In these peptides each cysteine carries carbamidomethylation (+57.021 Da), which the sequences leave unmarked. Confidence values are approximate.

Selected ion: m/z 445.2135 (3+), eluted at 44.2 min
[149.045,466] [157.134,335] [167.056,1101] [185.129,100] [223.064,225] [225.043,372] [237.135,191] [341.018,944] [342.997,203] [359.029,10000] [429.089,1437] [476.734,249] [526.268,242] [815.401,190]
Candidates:
1. ALVHQLS(+79.97)NESR 50%
2. ALVHQLSNES(+79.97)R 40%
Same sequence; the site is what is uncertain.
Organism: Homo sapiens
Measured neutral mass: 1332.619 Da
Assigned peaks for the leading candidate: 157.134 (a2); 185.129 (b2); 476.734 (y8-H3PO4²⁺); 526.268 (y9-H3PO4²⁺); 815.401 (y7-H3PO4)

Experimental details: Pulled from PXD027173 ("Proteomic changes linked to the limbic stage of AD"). Taxon: Homo sapiens. Conditions of this sample: material: brain tissue, entorhinal cortex; clinical group: Alzheimer's disease (Braak stage III-IV); extract: Fe(III)-IMAC phosphopeptide enrichment. Digestion enzyme: trypsin. Precursors were fragmented using HCD; instrument: Q Exactive HF.